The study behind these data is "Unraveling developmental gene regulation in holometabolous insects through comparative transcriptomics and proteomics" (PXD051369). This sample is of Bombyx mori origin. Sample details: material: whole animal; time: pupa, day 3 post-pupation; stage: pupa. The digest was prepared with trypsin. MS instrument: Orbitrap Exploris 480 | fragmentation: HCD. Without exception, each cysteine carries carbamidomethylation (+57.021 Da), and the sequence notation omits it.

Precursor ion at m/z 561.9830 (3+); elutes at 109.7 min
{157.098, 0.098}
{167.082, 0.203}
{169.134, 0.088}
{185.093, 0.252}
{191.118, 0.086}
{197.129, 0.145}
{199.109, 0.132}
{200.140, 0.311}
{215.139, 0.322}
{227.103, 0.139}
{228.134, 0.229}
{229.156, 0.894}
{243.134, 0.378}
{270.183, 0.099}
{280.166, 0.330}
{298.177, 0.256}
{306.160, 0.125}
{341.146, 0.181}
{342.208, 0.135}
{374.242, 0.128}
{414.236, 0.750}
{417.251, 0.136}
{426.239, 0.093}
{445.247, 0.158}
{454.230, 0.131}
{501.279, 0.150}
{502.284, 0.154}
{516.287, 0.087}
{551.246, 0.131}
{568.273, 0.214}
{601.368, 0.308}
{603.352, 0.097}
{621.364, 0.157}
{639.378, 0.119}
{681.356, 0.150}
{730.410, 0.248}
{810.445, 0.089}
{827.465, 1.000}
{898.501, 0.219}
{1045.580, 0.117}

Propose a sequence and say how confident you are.
ELVPSIFAPENLNIK, 99%

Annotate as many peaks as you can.
internal-PS-CO: 157.098
internal-PS-H2O: 167.082
internal-VP-CO: 169.134
internal-PS: 185.093
internal-VP: 197.129
internal-PE-CO: 199.109
internal-NL-CO: 200.140
a2: 215.139
internal-PE: 227.103
internal-NL: 228.134
b2: 243.134
internal-PSI-H2O: 280.166
internal-PSI: 298.177
internal-PEN: 341.146
b3: 342.208
y3: 374.242
y7++: 414.236
internal-PSIF: 445.247
internal-PENL: 454.230
internal-PSIFA: 516.287
internal-PENLN: 568.273
y5: 601.368
b6-H2O: 621.364
b6: 639.378
internal-PENLNI: 681.356
y6: 730.410
y7-NH3: 810.445
y7: 827.465
y8: 898.501
y9: 1045.580

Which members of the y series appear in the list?
y3, y5, y6, y7, y8 and y9.

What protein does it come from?
GB1/RHD3-type G domain-containing protein (101737960, A0A8R2ANI8), residues 275 to 289.

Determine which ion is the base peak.
For m/z 827.465, the assignment is y7: the last 7 residues (PENLNIK), charge 1+.

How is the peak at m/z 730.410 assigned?
The ion observed at m/z 730.410 is y6. It represents the last 6 residues (ENLNIK), charge 1+.